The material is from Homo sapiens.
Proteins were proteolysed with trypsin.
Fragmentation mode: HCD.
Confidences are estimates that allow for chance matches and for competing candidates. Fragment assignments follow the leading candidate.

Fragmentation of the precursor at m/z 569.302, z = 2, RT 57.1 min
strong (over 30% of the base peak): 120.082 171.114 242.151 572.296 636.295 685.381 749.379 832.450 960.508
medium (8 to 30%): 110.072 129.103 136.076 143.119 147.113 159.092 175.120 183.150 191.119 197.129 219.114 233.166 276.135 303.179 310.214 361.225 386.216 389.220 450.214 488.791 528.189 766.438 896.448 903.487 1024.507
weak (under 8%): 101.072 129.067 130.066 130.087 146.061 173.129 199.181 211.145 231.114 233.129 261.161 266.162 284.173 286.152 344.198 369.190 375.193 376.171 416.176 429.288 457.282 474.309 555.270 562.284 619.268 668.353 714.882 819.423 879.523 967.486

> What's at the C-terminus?
R = arginine.

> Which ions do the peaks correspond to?
m/z 175.120: y1+
m/z 303.179: y2+
m/z 450.214: y3+
m/z 636.295: y4+
m/z 749.379: y5+
m/z 375.193: y5++
m/z 896.448: y6+
m/z 967.486: y7+
m/z 1024.507: y8+
m/z 171.114: b2+
m/z 242.151: b3+
m/z 389.220: b4+
m/z 286.152: y2-NH3+
m/z 386.216: y3-CH4SO+
m/z 572.296: y4-CH4SO+
m/z 619.268: y4-NH3+
m/z 685.381: y5-CH4SO+
m/z 832.450: y6-CH4SO+
m/z 903.487: y7-CH4SO+
m/z 960.508: y8-CH4SO+
m/z 143.119: a2+
m/z 361.225: a4+
m/z 129.067: int. GA
m/z 191.119: int. AF-CO
m/z 219.114: int. AF
m/z 233.166: int. FL-CO
m/z 261.161: int. FL
m/z 276.135: int. GAF
m/z 101.072: imm(Q)
m/z 120.082: imm(F)
m/z 159.092: imm(W)

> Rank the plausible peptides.
LGAFLWM(+15.99)QR [0.99]

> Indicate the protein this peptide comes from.
Transcription elongation factor A protein-like 2 (TCEAL2, Q9H3H9), residues 188 to 196; number of other genes with the same peptide: 1.